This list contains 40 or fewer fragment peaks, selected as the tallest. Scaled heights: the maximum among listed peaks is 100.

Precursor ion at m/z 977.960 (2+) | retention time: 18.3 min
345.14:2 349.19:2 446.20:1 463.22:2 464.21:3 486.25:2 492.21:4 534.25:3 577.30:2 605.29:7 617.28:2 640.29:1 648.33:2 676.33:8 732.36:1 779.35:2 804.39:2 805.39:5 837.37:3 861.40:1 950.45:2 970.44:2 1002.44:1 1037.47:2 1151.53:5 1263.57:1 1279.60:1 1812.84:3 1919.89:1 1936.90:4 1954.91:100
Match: AASDFLAQGGSLGYMHAMK (0.99)
PTMs: none; Calculated monoisotopic mass: 1953.9077 Da; Bonds covered: 13 of 18; Taxon: Akkermansia muciniphila; Order not fixed by the main ion series: S3-D4, G13-Y14, A17-K19
Assigned peaks: 345.14 [b4], 349.19 [y3], 463.22 [internal SDFL], 464.21 [a5], 486.25 [y4], 492.21 [b5], 577.30 [a6], 605.29 [b6], 617.28 [y5], 640.29 [y12^2+], 676.33 [b7], 732.36 [y14^2+], 804.39 [b8], 837.37 [y7], 861.40 [b9], 950.45 [y8], 1037.47 [y9], 1151.53 [y11], 1279.60 [y12], 1812.84 [y17], 1954.91 [parent]

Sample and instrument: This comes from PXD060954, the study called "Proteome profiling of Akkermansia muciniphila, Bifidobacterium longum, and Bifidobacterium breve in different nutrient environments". The sample material stems from Akkermansia muciniphila ATCC BAA-835. Conditions of this sample: strain: ATCC BAA-835; treatment: monoculture; medium: BHI base medium; material: cell pellet; time: 24 h. Proteins were digested with trypsin. The instrument used was timsTOF Pro.